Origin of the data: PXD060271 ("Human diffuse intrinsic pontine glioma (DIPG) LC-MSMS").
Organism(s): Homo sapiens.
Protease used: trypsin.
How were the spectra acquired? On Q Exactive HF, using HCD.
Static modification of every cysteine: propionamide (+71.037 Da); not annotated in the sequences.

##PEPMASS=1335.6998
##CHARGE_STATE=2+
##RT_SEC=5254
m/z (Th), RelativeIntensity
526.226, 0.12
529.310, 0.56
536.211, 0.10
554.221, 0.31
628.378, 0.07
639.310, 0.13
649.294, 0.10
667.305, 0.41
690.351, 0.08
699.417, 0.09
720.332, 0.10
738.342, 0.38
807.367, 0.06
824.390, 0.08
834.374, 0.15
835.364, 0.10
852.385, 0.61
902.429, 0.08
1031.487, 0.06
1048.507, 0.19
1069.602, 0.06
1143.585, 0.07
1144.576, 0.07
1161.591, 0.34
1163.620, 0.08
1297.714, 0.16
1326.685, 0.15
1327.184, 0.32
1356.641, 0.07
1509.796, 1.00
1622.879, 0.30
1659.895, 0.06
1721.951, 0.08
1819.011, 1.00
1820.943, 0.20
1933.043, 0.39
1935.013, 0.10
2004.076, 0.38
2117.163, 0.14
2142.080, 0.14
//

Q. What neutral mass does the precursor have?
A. In daltons, 2669.385, from (m/z − 1.00728) × 2.

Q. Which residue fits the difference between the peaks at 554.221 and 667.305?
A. A difference of 113.084 is observed; it matches leucine or isoleucine (L/I), residue mass 113.084.

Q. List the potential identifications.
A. ETDAHLANPVLPDEVLQEAVPGSIR
Est. probability: 99%

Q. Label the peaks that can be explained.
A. 529.310 -> y5, 628.378 -> y6 +V, 699.417 -> y7 +A, 1069.602 -> y10 +LQE, 1297.714 -> y12 +EV, 1509.796 -> y14 +PD, 1622.879 -> y15 +L, 1721.951 -> y16 +V, 1819.011 -> y17 +P, 1933.043 -> y18 +N, 2004.076 -> y19 +A, 2117.163 -> y20 +L, 554.221 -> b5, 667.305 -> b6 +L, 738.342 -> b7 +A, 852.385 -> b8 +N, 1048.507 -> b10 +PV, 1161.591 -> b11 +L, 2142.080 -> b20, 536.211 -> b5-H2O, 649.294 -> b6-H2O, 720.332 -> b7-H2O, 834.374 -> b8-H2O, 835.364 -> b8-NH3, 1031.487 -> b10-NH3, 1143.585 -> b11-H2O, 1356.641 -> b13-NH3, 526.226 -> a5, 639.310 -> a6, 824.390 -> a8, 1326.685 -> prec-H2O^2, 1327.184 -> prec-NH3^2

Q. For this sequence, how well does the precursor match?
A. m/z calculated: 1335.6903. Resulting error: +7.1 ppm.

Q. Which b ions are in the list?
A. b5, b6, b7, b8, b10, b11 and b20.